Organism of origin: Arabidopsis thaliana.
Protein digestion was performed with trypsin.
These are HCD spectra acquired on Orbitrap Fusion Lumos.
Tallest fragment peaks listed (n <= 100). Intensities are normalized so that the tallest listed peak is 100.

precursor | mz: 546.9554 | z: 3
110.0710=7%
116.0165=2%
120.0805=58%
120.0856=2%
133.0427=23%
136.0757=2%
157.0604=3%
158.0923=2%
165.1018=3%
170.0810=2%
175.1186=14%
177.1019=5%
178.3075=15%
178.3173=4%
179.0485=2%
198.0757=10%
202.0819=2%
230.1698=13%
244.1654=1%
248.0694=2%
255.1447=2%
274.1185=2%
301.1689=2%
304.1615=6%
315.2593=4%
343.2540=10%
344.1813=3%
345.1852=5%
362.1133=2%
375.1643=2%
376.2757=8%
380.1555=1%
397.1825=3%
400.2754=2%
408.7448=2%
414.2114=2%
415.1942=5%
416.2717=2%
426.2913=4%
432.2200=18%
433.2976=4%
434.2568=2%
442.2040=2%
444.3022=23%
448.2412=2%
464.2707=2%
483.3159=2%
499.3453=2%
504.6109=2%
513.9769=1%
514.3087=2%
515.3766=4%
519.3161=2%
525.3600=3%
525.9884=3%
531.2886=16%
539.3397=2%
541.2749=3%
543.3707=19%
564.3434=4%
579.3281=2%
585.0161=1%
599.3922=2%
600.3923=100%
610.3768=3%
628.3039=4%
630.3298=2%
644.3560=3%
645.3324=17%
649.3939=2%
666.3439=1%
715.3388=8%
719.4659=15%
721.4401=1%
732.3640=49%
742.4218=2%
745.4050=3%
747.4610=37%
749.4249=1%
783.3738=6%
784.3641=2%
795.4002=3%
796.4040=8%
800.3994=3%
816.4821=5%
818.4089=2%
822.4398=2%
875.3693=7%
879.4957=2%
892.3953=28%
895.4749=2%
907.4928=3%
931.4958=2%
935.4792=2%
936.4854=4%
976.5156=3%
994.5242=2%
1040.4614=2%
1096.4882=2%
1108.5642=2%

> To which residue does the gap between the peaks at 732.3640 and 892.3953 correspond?
Delta = 160.0313; match: cysteine (C) with carbamidomethylation (residue mass 160.0306).

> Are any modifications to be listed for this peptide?
Reportable modification: yes; a TMT 6/10/11-plex tag on the N-terminus and carbamidomethylation on C6.

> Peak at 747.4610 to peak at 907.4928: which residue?
For a gap of 160.0318, the match is cysteine (C) with carbamidomethylation, with residue mass 160.0306.

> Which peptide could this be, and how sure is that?
(tmt)-ITVGFC(cam)SNVQER
ID confidence: 0.99

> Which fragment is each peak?
imm F 120.0805 | imm C(cam) 133.0427 | y1-NH3 158.0923 | y1 175.1186 | int. SN 202.0819 | tag ion 230.1698 | int. C(cam)S 248.0694 | y2 304.1615 | a1 315.2593 | b1 343.2540 | int. C(cam)SN 362.1133 | y3-H2O 414.2114 | y3-NH3 415.1942 | b2-H2O 426.2913 | y3 432.2200 | b2 444.3022 | a3 515.3766 | b3-H2O 525.3600 | y4 531.2886 | parent-NH3 3+ 541.2749 | b3 543.3707 | b4 600.3923 | y5-NH3 628.3039 | y5 645.3324 | y6-NH3 715.3388 | a5 719.4659 | y6 732.3640 | b5 747.4610 | y7-NH3 875.3693 | a6 879.4957 | y7 892.3953 | b6 907.4928 | b7-H2O 976.5156 | b7 994.5242 | y9 1096.4882 | b8 1108.5642
Probable second peptide in the scan: (tmt)-EAAESTLVAYK(tmt)/3 at m/z 547.32, with y1 376.2757 | y2 539.3397 | y3 610.3768 | b4 630.3298 | b6 818.4089 | b7 931.4958